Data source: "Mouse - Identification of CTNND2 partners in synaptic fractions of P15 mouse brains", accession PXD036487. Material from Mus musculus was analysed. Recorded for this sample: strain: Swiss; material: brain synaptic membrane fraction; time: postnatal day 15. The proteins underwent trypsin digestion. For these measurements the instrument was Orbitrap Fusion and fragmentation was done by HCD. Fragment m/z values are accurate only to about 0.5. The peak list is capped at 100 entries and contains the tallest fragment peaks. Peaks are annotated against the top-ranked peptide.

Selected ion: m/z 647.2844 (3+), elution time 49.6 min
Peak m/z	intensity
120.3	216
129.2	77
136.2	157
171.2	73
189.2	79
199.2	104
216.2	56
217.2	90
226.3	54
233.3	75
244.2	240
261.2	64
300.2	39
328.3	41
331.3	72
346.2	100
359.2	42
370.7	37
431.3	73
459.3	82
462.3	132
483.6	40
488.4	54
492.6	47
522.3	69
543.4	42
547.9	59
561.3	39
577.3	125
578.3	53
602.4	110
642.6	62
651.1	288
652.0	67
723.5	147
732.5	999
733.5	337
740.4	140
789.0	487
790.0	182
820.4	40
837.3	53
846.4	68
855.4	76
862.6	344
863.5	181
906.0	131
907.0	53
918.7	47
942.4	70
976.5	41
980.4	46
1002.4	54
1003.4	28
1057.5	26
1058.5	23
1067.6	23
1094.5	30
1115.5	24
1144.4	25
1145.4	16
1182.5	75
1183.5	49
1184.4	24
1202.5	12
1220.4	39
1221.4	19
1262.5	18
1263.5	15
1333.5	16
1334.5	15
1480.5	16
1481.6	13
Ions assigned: 120.3 [F immonium], 129.2 [y(1)-H2O], 136.2 [Y immonium], 189.2 [a(2)], 199.2 [b(2)-H2O], 217.2 [b(2)], 226.3 [y(2)-H2O], 244.2 [y(2)], 331.3 [y(3)], 346.2 [b(3)-H2O], 370.7 [y(6)++], 459.3 [b(4)-H2O], 462.3 [y(4)], 543.4 [b(9)++], 577.3 [y(5)], 578.3 [y(5) iso1], 651.1 [y(11)++], 723.5 [y(12)-H2O++ or y(6)-NH3], 732.5 [y(12)++], 740.4 [y(6)], 789.0 [y(13)++], 837.3 [y(7)-H2O], 855.4 [y(7)], 862.6 [y(14)++], 906.0 [y(15)++], 942.4 [y(8)], 1057.5 [y(9)], 1067.6 [b(9)-H2O], 1144.4 [y(10)], 1145.4 [y(10) iso1]
Top hit: ESFLYRSDSDYDMSPK
P(correct): 99%
Mods: none | Mass error: +0.4 ppm | Backbone bonds with an ion: 14 of 15 | Protein: 3',5'-cyclic-AMP phosphodiesterase 4A (Pde4a, O89084) | Location: 139-154 | Observed mass: 1938.831 Da | Residues whose order the peaks leave open: P15-K16